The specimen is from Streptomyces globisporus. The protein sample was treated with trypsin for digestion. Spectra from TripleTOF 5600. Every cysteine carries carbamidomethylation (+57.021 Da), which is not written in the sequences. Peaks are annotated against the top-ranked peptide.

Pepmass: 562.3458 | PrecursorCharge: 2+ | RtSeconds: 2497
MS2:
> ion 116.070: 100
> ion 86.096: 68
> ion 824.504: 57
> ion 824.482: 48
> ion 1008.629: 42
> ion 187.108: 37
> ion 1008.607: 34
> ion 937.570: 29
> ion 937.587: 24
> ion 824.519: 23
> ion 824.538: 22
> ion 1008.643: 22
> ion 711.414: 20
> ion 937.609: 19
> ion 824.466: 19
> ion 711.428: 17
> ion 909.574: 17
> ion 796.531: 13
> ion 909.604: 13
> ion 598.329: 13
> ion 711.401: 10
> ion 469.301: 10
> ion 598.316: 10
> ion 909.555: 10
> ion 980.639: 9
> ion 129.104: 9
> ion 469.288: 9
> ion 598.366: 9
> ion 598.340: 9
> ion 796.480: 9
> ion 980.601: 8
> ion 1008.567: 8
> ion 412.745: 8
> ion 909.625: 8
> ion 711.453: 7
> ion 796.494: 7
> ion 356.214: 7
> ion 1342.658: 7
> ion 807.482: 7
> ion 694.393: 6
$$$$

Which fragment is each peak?
y1 (116.070), y2 (187.108), b5 (598.329), b6 (711.414), b6++ (356.214), b7 (824.504), b7++ (412.745), b8 (937.587), b8++ (469.301), b9 (1008.629), b6-NH3 (694.393), b7-NH3 (807.482), internal RVNV (469.288), immonium L/I (86.096)

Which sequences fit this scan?
ERVNVLLLAP
Estimated confidence: 0.98
Could also be: n/a

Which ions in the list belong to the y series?
y1 and y2.

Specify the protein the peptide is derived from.
Superoxide dismutase (SGL43_01606, A0ABM9GUY5), residues 204 to 213.

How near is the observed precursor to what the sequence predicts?
The error is +0.8 ppm, given a calculated m/z of 562.3453.